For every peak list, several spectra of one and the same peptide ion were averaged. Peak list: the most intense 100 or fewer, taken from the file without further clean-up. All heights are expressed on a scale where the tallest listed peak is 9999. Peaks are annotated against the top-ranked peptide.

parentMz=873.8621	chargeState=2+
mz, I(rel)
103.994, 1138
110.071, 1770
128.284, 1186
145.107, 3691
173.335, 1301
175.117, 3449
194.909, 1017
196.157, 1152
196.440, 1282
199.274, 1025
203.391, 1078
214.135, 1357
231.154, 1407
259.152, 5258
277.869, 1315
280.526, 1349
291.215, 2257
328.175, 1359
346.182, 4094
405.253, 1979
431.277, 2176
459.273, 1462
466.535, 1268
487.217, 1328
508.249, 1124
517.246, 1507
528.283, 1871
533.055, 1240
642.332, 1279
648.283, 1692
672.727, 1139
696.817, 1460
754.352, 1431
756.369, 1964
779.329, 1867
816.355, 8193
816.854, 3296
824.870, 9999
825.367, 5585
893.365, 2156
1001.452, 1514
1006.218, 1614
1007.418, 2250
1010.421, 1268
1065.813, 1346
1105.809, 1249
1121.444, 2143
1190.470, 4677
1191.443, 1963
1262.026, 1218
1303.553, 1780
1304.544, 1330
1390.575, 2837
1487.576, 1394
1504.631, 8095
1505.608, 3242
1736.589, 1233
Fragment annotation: y(1) +R 175.12; y(4) +NNN 517.25; y(5) +M 648.28; y(6) +M 779.33; y(7) +N 893.37; y(8) +N 1007.42; y(9) +N 1121.44; b(1) +(+144.10)-N 259.15; b(2) +S 346.18; b(3) +I 459.27; y(10)-H3PO4 1190.47; y(11)-H3PO4 1303.55; y(12)-H3PO4 1390.58; b(2)-H2O 328.18; b(4)-H3PO4 528.28; b(5)-H3PO4 642.33; b(6)-H3PO4 756.37; b(8)-H3PO4 1001.45; a(1) 231.15; a(3) 431.28; precursor-H3PO4++ 824.87; tag ion 145.11; precursor-H3PO4++ isotope 825.37; y(11)-H3PO4 isotope 1304.54
Candidates:
1. (+144.10)-NSIS(+79.97)NNNMMNNNR (99%)
Molecular formula: C60[13C]3H108N24[15N]O27PS2; Calculated mass: 1745.7097 Da; Order taken from the database: none

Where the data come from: Material from Plasmodium falciparum was analysed. Fragmentation technique: HCD.